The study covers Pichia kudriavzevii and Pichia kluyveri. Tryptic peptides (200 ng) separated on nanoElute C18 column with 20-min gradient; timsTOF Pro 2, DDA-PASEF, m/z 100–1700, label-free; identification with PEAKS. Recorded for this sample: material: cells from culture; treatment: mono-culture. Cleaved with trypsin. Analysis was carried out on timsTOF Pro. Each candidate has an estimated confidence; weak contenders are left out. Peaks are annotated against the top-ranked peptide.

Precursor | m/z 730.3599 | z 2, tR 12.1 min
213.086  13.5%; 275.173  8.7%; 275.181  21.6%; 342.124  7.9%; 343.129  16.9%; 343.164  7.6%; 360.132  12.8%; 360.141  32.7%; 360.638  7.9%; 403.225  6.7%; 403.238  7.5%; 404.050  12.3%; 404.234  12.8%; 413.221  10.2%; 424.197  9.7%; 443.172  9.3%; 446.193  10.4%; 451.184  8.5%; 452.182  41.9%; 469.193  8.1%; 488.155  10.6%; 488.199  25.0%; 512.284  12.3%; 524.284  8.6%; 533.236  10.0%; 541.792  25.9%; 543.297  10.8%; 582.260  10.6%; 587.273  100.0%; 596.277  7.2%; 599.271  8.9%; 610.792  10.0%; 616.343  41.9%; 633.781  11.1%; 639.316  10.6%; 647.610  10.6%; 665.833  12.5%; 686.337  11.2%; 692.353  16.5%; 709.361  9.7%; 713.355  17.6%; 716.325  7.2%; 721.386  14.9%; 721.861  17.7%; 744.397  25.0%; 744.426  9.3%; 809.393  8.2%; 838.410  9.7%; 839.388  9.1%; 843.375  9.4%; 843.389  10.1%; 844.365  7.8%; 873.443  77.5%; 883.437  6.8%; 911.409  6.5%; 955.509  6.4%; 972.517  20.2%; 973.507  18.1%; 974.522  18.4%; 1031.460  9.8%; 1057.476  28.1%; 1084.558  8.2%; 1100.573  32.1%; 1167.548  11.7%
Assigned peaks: 275.17: y2; 403.23: y3; 616.34: y5; 744.40: y6; 873.44: y7; 972.52: y8; 1100.57: y9; 665.83: y11^2; 360.14: b3; 488.20: b4; 587.27: b5; 844.37: b7; 1057.48: b9; 541.79: y9-H2O^2; 213.09: b2-H2O; 342.12: b3-H2O; 1167.55: b10-H2O
ID: [Acetyl]-STEQVEQNVQQK (secure, 99%)
Modified residues: acetylation on the N-terminus
Chemical formula: C59H98N18O25
Calculated mass: 1458.6951 Da
Precursor error: +7.0 ppm
Explained intensity: 47%
From protein: Uncharacterized protein (BOH78_1578, A0A099P8V7)
Species: Pichia kudriavzevii